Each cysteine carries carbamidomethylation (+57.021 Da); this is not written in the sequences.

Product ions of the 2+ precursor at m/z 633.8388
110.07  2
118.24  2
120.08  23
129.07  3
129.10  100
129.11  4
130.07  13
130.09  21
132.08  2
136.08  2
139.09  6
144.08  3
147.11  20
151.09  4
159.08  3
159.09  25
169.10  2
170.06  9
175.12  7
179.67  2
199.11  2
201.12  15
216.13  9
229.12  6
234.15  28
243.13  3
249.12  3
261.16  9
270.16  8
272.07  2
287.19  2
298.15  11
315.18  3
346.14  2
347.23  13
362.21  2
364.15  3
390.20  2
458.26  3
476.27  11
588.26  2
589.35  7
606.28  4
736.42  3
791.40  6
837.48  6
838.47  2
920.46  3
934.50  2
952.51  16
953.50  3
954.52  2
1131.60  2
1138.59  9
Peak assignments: 147.11 is y1 | 234.15 is y2 | 347.23 is y3 | 476.27 is y4 | 589.35 is y5 | 736.42 is y6 | 837.48 is y7 | 952.51 is y8 | 1138.59 is y9 | 315.18 is b2 | 791.40 is b6 | 920.46 is b7 | 129.10 is y1-H2O | 130.09 is y1-NH3 | 216.13 is y2-H2O | 458.26 is y4-H2O | 934.50 is y8-H2O | 298.15 is b2-NH3 | 287.19 is a2 | 201.12 is internal LS | 243.13 is internal IE | 249.12 is internal TF | 346.14 is internal N[Deamidated]TF-H2O | 362.21 is internal TFI | 364.15 is internal N[Deamidated]TF | 390.20 is internal FIE | 120.08 is immonium F | 159.09 is immonium W
Leading candidate: KWN[Deamidated]TFIELSK (0.99)
Formula: C60H91N13O17 | Error: -2.0 ppm | Share of listed intensity explained: 77% | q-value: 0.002

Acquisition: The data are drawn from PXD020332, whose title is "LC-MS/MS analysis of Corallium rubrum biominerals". The specimen is from Corallium rubrum. Conditions of this sample: material: sclerites; extract: insoluble organic matrix (acetic acid insoluble); setting: aquarium-cultured colonies, 18 °C seawater. Proteins were proteolysed with trypsin. MS instrument: Q Exactive HF.